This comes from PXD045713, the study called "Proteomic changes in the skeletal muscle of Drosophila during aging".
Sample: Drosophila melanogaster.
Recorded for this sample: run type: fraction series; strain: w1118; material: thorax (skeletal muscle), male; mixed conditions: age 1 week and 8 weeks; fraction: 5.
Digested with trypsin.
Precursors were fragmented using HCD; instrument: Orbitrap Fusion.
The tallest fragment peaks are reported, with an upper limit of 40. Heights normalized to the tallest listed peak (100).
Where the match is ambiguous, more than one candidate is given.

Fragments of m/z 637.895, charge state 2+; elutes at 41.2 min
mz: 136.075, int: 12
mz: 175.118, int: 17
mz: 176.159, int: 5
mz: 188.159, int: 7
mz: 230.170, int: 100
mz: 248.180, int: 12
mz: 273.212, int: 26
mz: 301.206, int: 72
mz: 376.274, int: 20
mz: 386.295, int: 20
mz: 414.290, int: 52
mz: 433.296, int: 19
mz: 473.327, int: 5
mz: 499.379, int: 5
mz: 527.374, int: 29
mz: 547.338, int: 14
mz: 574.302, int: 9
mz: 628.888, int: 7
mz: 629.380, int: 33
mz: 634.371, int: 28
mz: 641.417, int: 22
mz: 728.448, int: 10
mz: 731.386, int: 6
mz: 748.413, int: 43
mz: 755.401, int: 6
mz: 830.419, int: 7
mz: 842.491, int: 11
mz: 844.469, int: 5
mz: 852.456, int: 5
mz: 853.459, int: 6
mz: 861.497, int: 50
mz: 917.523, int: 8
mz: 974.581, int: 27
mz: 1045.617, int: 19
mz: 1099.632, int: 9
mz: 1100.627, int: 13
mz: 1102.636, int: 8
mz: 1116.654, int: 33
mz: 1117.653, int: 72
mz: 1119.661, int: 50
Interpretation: [TMT6plex]-AILNSNGK[TMT6plex]
Confidence in the match: 0.99
Other contenders: -
Chemical formula: C50[13C]8H101N13[15N]2O16; Bonds covered: 7 of 7; Neutral mass: 1273.775 Da; Residues whose order the peaks leave open: none
Ion assignments: intact tag (230.170), b1 (301.206), b2 (414.290), y6 (861.497), y5 (748.413), precursor-NH3^2+ (629.380), b3 (527.374), y4 (634.371), y7 (974.581), a1 (273.212), b4 (641.417), a2 (386.295), y1 (376.274), y2 (433.296), y3 (547.338), b6 (842.491), b5 (728.448), precursor-H2O^2+ (628.888), y5-NH3 (731.386), a3 (499.379), y6-NH3 (844.469)